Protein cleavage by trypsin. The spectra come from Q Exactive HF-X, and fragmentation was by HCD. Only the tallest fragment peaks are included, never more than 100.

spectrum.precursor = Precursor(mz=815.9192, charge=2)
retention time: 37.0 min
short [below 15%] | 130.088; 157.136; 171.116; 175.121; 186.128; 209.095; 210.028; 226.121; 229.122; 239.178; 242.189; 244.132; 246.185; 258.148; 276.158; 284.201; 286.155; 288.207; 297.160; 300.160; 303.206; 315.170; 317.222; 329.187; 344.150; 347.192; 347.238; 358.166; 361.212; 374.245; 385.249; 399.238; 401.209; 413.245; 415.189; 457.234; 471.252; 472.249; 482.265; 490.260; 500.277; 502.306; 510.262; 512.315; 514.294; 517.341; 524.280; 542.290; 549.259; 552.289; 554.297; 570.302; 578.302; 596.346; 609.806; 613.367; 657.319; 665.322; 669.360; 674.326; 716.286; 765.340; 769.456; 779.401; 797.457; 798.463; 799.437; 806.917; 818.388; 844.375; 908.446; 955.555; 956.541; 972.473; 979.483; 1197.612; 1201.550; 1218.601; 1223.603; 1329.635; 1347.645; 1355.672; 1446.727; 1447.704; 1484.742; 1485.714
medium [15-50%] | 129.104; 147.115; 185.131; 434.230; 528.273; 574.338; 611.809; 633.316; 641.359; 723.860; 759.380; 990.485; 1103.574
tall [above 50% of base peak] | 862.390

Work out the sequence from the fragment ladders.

Precursor m/z 815.9192, charge 2+, neutral mass 1629.824 Da.

y-ion ladder, read starting at the C-terminus, from H2O plus a proton (19.018):
y1 147.115: +128.097 = K
y2 276.158: +129.043 = E
y4 434.230: +158.072 = a mass that would fit A + S, or G + T
y5 549.259: +115.029 = D
y7 765.340: +216.081 = a mass that would fit C + L/I, or D + T, or E + S
y8 862.390: +97.050 = P
y9 990.485: +128.095 = K
y10 1103.574: +113.089 = L/I
y11 1218.601: +115.027 = D
y12 1347.645: +129.044 = E
y13 1446.727: +99.082 = V
Difference between MH+ and the last y ion: 184.10 = a mass that would fit A + L/I, or P + S

The b ions, taken from the N-terminus, build up from a proton (1.007):
b2 185.131: +184.124 = a mass that would fit A + L/I
b3 284.201: +99.070 = V
b4 413.245: +129.044 = E
b5 528.273: +115.028 = D
b6 641.359: +113.086 = L/I
b7 769.456: +128.097 = K
b ion 1197.612: +428.156 = a gap, not read here
b ion 1484.742: +287.130 = a mass that would fit M + R, or T + W
Going from the last b ion to the whole peptide (MH+ minus water): 128.08 = K

Combined: <gap 184.124>VEDLKP<gap 216.081>D<gap 158.072>EK. These steps give only the mass of each gap. Each L may be isoleucine.

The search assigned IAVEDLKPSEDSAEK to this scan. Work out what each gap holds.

- IA: calculated 184.121, observed 184.124
- SE: calculated 216.075, observed 216.081
- SA: calculated 158.069, observed 158.072
The peptide's calculated mass is 1629.810 Da.

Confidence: good
Explained peaks:
* 129.104 = y1-18
* 130.088 = y1-17
* 147.115 = y1
* 157.136 = a2
* 171.116 = int(AV)
* 185.131 = b2
* 229.122 = int(VE)
* 242.189 = int(LK)
* 258.148 = y2-18
* 276.158 = y2
* 284.201 = b3
* 300.160 = int(AVE)
* 329.187 = y3-18
* 344.150 = int(VED)
* 358.166 = int(EDL)
* 385.249 = a4
* 413.245 = b4
* 415.189 = int(AVED)
* 434.230 = y4
* 457.234 = int(VEDL)
* 500.277 = a5
* 510.262 = b5-18
* 528.273 = b5
* 549.259 = y5
* 552.289 = y10^2+
* 609.806 = y11^2+
* 613.367 = a6
* 641.359 = b6
* 665.322 = y12-18^2+
* 674.326 = y12^2+
* 723.860 = y13^2+
* 759.380 = y14^2+
* 765.340 = y7
* 769.456 = b7
* 806.917 = p-18^2+
* 844.375 = y8-18
* 862.390 = y8
* 972.473 = y9-18
* 990.485 = y9
* 1103.574 = y10
* 1197.612 = b11
* 1218.601 = y11
* 1329.635 = y12-18
* 1347.645 = y12
* 1446.727 = y13
* 1484.742 = b14